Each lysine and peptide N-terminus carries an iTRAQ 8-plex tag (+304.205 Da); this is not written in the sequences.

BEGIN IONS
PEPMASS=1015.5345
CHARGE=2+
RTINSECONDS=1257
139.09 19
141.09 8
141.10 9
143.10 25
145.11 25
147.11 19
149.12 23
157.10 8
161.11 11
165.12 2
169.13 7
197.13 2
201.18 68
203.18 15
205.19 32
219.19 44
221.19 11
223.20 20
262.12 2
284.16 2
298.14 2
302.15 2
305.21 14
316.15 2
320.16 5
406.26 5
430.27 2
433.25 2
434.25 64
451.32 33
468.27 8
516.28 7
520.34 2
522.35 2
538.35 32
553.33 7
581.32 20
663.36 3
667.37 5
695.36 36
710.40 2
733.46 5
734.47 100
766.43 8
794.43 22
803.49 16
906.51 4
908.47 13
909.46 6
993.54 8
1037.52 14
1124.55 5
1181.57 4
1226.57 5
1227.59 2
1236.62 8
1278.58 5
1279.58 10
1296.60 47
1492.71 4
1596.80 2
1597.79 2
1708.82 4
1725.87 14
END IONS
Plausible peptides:
- EFNVNESGDPVSK - very high
Modified residues: only the fixed ones
Mass error: -1.6 ppm
Matched intensity: 53%
Measured neutral mass: 2029.054 Da
Order not fixed by the main ion series: P10-V11
Assignments: 169.13 [internal PV-CO], 197.13 [internal PV], 305.21 [cleaved tag], 406.26 [a1], 434.25 [b1], 451.32 [y1], 520.34 [y2-H2O], 538.35 [y2], 553.33 [a2], 581.32 [b2], 667.37 [a3], 695.36 [b3], 734.47 [y4], 766.43 [a4], 794.43 [b4], 906.51 [y6], 908.47 [b5], 993.54 [y7], 1037.52 [b6], 1124.55 [b7], 1181.57 [b8], 1236.62 [y9], 1278.58 [b9-H2O], 1279.58 [b9-NH3], 1296.60 [b9], 1492.71 [b11], 1596.80 [y12], 1597.79 [y12 isotope]

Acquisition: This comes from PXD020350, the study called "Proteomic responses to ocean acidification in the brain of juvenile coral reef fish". Taxonomy: Acanthochromis polyacanthus. Recorded for this sample: material: whole brain; time: juvenile, 5 weeks old; extract: protein, tryptic peptides, SCX fractionated; mixed channels: control and elevated CO2 (short-term, long-term, inter-generational) for sensitive and tolerant parental phenotypes. Peptides were generated by digestion with trypsin. The peptides were measured on Q Exactive HF.